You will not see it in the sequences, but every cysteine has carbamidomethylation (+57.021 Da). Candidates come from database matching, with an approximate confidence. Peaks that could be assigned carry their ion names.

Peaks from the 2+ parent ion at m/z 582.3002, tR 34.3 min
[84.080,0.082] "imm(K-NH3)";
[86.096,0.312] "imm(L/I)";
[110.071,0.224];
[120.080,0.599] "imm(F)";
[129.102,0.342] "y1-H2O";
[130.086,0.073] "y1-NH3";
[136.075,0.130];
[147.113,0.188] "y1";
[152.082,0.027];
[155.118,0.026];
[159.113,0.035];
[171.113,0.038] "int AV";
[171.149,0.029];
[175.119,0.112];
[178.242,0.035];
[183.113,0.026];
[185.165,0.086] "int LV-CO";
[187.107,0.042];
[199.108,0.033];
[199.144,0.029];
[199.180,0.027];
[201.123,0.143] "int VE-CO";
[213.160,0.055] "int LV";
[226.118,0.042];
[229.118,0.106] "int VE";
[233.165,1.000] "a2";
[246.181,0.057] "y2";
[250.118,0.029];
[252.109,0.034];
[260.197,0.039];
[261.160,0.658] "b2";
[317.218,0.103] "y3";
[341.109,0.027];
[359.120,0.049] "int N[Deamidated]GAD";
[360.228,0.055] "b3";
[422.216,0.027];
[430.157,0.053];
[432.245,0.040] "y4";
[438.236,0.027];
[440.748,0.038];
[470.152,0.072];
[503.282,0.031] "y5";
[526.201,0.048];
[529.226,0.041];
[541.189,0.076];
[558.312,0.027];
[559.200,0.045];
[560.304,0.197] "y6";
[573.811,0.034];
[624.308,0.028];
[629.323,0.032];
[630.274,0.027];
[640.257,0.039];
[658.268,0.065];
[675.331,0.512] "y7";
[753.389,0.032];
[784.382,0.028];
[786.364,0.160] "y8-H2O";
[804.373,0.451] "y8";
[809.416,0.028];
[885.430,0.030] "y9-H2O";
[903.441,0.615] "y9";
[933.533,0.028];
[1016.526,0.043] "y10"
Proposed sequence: FLVEN[Deamidated]GADAVK
Confidence: 0.99
PTMs: deamidation on N5; Monoisotopic mass: 1162.5870 Da; Share of listed intensity explained: 78%; Bonds covered: 10 of 10; From protein: Inosine-5'-monophosphate dehydrogenase (guaB, A0A0S3ULB8); Location: 300-310; Species: Prevotella intermedia; Precursor neutral mass: 1162.586 Da

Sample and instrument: Sample species: Prevotella intermedia ATCC 25611 = DSM 20706. The study characterises C-terminal glycosylation and signal cleavage of type IX secretion system cargo proteins in Prevotella intermedia, which carry short or long C-terminal signal domains. Membrane and outer membrane vesicle fractions were partially deglycosylated, separated by SDS-PAGE into gel segments and analysed by LC-MS/MS; culture fluid proteins below 10 kDa were analysed to locate cleavage sites. Sample details: strain: ATCC 25611; medium: brain-heart infusion and tryptic soy broth with hemin, vitamin K and cysteine; time: 24 h growth. The protease here was trypsin. MS instrument: Orbitrap Fusion Lumos.